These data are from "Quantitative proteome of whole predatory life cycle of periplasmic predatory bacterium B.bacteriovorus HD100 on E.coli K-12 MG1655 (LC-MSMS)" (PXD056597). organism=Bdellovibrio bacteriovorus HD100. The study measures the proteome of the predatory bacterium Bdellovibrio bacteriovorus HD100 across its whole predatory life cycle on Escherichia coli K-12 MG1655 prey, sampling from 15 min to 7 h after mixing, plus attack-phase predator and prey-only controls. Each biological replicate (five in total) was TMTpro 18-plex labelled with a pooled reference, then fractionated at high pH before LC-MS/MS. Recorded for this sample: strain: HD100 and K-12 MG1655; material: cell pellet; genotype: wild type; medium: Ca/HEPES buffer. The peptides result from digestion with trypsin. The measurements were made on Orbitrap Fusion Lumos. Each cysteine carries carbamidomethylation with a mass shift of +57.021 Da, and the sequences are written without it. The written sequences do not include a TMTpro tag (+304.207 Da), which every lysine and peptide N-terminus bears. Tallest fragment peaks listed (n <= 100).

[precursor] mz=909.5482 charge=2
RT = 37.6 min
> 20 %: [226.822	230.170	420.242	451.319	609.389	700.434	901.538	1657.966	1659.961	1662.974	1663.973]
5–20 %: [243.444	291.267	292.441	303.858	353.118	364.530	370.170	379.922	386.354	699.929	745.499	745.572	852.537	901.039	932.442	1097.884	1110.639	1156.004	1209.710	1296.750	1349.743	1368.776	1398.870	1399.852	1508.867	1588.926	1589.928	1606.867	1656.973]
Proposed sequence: DKGSNVSAK
How sure: confident
Next best: none
Modifications: only the fixed ones | Calculated monoisotopic mass: 1817.0828 Da | Precursor mass error: -0.5 ppm | Bonds covered: 6 of 8 | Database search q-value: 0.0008 | Protein: Transcription termination/antitermination protein NusA (nusA, Q6MMS7) | Residues: 435-443 | Taxon: Bdellovibrio bacteriovorus | Neutral mass: 1817.082 Da
Fragment ions: 420.242 = b1 | 451.319 = y1 | 609.389 = y3 | 699.929 = y8^2 | 852.537 = b2 | 901.039 = precursor-NH3^2 | 901.538 = precursor-NH3^2+i | 1110.639 = b5 | 1209.710 = b6 | 1296.750 = b7 | 1398.870 = y8